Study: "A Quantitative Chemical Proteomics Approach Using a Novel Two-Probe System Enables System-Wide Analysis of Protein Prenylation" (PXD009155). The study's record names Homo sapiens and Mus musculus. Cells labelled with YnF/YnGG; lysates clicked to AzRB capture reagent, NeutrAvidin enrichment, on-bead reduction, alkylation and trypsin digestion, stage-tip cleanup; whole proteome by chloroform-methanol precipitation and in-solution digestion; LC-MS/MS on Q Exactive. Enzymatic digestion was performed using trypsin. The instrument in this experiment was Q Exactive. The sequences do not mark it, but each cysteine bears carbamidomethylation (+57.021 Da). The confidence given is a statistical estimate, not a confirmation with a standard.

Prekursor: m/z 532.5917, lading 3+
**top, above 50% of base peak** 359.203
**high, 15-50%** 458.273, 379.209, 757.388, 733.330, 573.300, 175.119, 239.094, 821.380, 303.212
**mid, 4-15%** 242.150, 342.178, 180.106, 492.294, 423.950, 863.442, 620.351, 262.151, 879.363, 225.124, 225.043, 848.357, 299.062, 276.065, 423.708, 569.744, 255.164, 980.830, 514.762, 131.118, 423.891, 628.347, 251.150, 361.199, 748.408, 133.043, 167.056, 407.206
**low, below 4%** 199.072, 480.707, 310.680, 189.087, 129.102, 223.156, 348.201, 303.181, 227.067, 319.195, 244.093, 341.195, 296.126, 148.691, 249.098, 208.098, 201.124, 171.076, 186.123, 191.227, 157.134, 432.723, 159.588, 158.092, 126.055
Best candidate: IQHLQQDCDVPSR
Confidence: 0.99
Modifications: only the fixed ones; Chemical formula: C65H106N22O23S; Monoisotopic mass: 1594.7522 Da; Share of listed intensity explained: 64%; Bond coverage: 11 of 12; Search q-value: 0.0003
Fragment matches:
  133.043 immonium C(cam)
  158.092 y1-17
  175.119 y1
  180.106 y3^2
  223.156 int HL-28
  225.124 b2-17
  242.150 b2
  244.093 int QD
  251.150 int HL
  262.151 y2
  276.065 int DC
  310.680 b5^2
  341.195 y3-18
  342.178 y3-17
  359.203 y3
  361.199 b3-18
  379.209 b3
  423.708 b7-17^2
  458.273 y4
  492.294 b4
  573.300 y5
  620.351 b5
  733.330 y6
  748.408 b6
  848.357 y7
  863.442 b7